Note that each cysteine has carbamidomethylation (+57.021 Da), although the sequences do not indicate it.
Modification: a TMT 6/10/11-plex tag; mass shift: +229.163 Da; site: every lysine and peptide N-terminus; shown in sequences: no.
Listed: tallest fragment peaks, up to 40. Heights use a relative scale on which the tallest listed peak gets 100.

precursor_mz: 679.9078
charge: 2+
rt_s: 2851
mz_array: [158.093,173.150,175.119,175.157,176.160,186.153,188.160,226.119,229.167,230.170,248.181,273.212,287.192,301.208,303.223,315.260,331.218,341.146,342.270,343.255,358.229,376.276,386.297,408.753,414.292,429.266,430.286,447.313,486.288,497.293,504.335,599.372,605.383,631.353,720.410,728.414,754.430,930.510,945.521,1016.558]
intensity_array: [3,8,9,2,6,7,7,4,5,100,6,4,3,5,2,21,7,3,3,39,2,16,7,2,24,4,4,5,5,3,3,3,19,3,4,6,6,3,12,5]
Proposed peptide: LAPQDTQK (99%)
PTMs: only the fixed ones
Formula: C54[13C]8H105N13[15N]2O18
Mass error: +2.9 ppm
Bond coverage: 6 of 7
Peak assignments: 230.170 -> intact tag | 343.255 -> b1 | 414.292 -> b2 | 315.260 -> a1 | 605.383 -> y3 | 376.276 -> y1 | 945.521 -> y6 | 386.297 -> a2 | 754.430 -> b5 | 1016.558 -> y7 | 720.410 -> y4 | 226.119 -> internal PQ | 341.146 -> internal PQD | 504.335 -> y2

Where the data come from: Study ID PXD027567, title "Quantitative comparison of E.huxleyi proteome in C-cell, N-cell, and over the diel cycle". The sample is from Emiliania huxleyi. The enzyme used for digestion was trypsin. The peptide ions were fragmented by HCD; the mass spectrometer was Q Exactive HF.